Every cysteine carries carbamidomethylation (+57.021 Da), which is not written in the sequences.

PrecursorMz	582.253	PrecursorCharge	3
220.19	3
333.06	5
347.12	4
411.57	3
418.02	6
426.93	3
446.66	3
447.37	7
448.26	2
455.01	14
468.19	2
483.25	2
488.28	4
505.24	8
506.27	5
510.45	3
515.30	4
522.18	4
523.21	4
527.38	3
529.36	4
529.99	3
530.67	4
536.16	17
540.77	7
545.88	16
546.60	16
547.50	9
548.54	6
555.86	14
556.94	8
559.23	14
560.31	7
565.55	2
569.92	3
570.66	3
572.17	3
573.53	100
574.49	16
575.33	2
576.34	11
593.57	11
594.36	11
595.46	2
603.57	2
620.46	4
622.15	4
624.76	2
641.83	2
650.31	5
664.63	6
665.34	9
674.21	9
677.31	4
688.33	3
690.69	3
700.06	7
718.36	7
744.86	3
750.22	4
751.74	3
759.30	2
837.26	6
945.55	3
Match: SGDWLDYGWCSATAR 99%
Matched intensity: 23%
Cleavages seen: 7 of 14
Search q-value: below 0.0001
Observed mass: 1743.737 Da
Matched peaks:
220.19	3 ?
333.06	5 ?
347.12	4 y3
411.57	3 ?
418.02	6 ?
426.93	3 ?
446.66	3 ?
447.37	7 ?
448.26	2 ?
455.01	14 y8^2
468.19	2 ?
483.25	2 ?
488.28	4 ?
505.24	8 y5
506.27	5 ?
510.45	3 ?
515.30	4 ?
522.18	4 ?
523.21	4 ?
527.38	3 ?
529.36	4 ?
529.99	3 ?
530.67	4 ?
536.16	17 y9^2
540.77	7 ?
545.88	16 ?
546.60	16 ?
547.50	9 ?
548.54	6 ?
555.86	14 ?
556.94	8 ?
559.23	14 b5
560.31	7 ?
565.55	2 ?
569.92	3 ?
570.66	3 ?
572.17	3 ?
573.53	100 ?
574.49	16 ?
575.33	2 ?
576.34	11 p-H2O^3
593.57	11 y10^2
594.36	11 ?
595.46	2 ?
603.57	2 ?
620.46	4 ?
622.15	4 ?
624.76	2 ?
641.83	2 ?
650.31	5 y11^2
664.63	6 ?
665.34	9 y6
674.21	9 b6
677.31	4 ?
688.33	3 ?
690.69	3 ?
700.06	7 ?
718.36	7 ?
744.86	3 ?
750.22	4 ?
751.74	3 ?
759.30	2 ?
837.26	6 b7
945.55	3 ?

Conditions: Sample organism: Eubacterium limosum. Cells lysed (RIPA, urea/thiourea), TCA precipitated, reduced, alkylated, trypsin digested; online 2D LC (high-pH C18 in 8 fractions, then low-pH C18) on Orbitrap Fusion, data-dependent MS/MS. Conditions of this sample: strain: ATCC 8486; genome: CP019962.1; material: cells; treatment: gamma-butyrobetaine as growth substrate; dose: 50 mM; medium: defined anaerobic low salt medium. Digestion enzyme: trypsin. Mass spectrometer: Orbitrap Fusion. Fragments were measured at unit resolution, so match them within 0.5 m/z.